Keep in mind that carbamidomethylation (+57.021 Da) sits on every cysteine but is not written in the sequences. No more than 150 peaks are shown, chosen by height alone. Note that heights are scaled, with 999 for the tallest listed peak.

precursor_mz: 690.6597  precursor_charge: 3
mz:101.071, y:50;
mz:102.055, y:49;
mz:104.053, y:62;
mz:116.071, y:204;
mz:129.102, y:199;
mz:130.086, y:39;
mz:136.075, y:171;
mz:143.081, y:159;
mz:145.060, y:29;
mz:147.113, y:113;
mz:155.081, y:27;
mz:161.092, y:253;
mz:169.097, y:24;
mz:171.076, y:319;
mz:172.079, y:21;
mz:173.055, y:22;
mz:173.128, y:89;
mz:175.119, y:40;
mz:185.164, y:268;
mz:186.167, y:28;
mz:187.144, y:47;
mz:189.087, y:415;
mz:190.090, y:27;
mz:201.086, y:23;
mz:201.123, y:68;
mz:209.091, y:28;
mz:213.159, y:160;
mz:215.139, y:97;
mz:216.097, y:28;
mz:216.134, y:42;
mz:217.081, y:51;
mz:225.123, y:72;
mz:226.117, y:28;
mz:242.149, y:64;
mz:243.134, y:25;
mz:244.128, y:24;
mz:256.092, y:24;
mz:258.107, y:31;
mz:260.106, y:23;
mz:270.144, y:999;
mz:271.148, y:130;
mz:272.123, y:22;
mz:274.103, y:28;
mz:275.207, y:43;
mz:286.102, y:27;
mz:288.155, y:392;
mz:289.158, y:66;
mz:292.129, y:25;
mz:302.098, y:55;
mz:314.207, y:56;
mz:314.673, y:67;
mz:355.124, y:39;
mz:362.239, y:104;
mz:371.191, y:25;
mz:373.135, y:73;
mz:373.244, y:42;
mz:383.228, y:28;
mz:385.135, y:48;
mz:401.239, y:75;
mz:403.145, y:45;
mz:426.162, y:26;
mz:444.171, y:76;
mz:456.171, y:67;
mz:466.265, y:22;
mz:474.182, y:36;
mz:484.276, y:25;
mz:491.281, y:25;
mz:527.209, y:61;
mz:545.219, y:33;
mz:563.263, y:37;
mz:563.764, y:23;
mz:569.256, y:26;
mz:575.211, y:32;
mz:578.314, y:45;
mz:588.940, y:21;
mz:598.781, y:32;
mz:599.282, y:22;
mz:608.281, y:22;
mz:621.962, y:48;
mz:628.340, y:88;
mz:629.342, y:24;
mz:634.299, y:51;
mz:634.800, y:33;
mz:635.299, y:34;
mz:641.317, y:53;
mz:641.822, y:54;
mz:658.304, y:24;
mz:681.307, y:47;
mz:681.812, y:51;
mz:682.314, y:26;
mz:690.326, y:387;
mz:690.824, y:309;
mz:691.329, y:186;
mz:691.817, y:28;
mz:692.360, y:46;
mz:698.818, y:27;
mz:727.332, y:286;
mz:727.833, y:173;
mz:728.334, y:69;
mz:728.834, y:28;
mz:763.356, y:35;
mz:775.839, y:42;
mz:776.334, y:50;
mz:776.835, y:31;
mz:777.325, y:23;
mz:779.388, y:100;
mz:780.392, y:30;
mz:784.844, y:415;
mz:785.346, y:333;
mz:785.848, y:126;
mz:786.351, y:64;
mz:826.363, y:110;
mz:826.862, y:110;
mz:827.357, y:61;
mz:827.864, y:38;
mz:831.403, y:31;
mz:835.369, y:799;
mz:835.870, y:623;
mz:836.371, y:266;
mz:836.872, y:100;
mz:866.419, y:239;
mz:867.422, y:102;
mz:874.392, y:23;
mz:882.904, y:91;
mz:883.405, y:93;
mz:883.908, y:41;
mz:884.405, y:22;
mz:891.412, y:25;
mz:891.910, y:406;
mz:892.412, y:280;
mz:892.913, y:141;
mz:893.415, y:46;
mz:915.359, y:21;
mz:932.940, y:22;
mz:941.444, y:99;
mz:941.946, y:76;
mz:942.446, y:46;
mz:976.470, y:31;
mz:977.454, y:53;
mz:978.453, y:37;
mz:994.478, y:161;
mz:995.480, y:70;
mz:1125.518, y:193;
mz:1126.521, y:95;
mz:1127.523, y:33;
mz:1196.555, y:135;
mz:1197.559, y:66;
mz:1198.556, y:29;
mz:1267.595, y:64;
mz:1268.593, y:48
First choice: STVLTN(deam)GEAAMQSSNSESKK, firm
Modifications: deamidation on N6; Elemental formula: C82H140N24O36S; Theoretical neutral mass: 2068.9583 Da; Matched intensity: 81%; Cleavages seen: 18 of 19; Protein: ATP-dependent RNA helicase DDX18 (DDX18, Q9NVP1); Taxon: Homo sapiens; Precursor neutral mass: 2068.957 Da
Peak assignments:
270.14 b_3-18
835.37 y_16(2+)
835.87 y_16(2+) 13C
189.09 b_2
784.84 y_15(2+)
891.91 y_17(2+)
288.16 b_3
785.35 y_15(2+) 13C
171.08 b_2-18
727.33 y_14(2+)
892.41 y_17(2+) 13C
185.16 int VL-28
836.37 y_16(2+) 13C2
161.09 a_2
866.42 y_8
129.10 y_1-18
1125.52 y_10
727.83 y_14(2+) 13C
994.48 y_9
213.16 int VL
143.08 int AA
892.91 y_17(2+) 13C2
1196.56 y_11
271.15 b_3-18 13C
785.85 y_15(2+) 13C2
147.11 y_1
826.36 y_16-18(2+)
826.86 y_16-18(2+) 13C
362.24 y_3
867.42 y_8 13C
836.87 y_16(2+) 13C3
779.39 y_7
941.44 y_18(2+)
215.14 int LT
1126.52 y_10 13C
883.41 y_17-18(2+) 13C
882.90 y_17-18(2+)
173.13 int TV-28
941.95 y_18(2+) 13C
401.24 b_4
373.14 int N(deam)GEA
995.48 y_9 13C
728.33 y_14(2+) 13C2
201.12 int TV
1197.56 y_11 13C
289.16 b_3 13C
1267.60 y_12
786.35 y_15(2+) 13C3
104.05 imm M
827.36 y_16-18(2+) 13C2
314.21 int TVL
302.10 int N(deam)GE
977.45 y_9-17
634.30 y_12(2+)
217.08 int TN(deam)
101.07 imm Q
776.33 y_15-17(2+)
102.06 imm E
1268.59 y_12 13C
187.14 int LT-28
692.36 y_6
942.45 y_18(2+) 13C2
893.42 y_17(2+) 13C3
403.15 int TN(deam)GE
578.31 y_5
275.21 y_2
775.84 y_15-18(2+)
216.13 int SK
373.24 a_4
883.91 y_17-18(2+) 13C2
130.09 y_1-17
827.86 y_16-18(2+) 13C3
978.45 y_9-17 13C
563.26 y_10(2+)
635.30 y_12(2+) 13C2
1127.52 y_10 13C2
634.80 y_12(2+) 13C
598.78 y_11(2+)
258.11 int GEA
976.47 y_9-18
776.84 y_15-17(2+) 13C
780.39 y_7 13C
1198.56 y_11 13C2
145.06 int N(deam)G-28
186.17 int VL-28 13C
274.10 int TN(deam)G
216.10 int QS
383.23 b_4-18
728.83 y_14(2+) 13C3
190.09 b_2 13C
698.82 y_13(2+)
491.28 y_4
484.28 b_5-18
256.09 int TN(deam)G-18
260.11 int MQ
563.76 y_10(2+) 13C
201.09 int EA
599.28 y_11(2+) 13C
272.12 int EAA
884.41 y_17-18(2+) 13C3
173.06 int N(deam)G
172.08 b_2-18 13C

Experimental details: The analysed material came from Homo sapiens. Recorded for this sample: method: strong cation exchange fractionation; extract: strong cation exchange peptide fraction; fraction: SCX fraction 3. Proteolysis: trypsin. Dissociation method: HCD.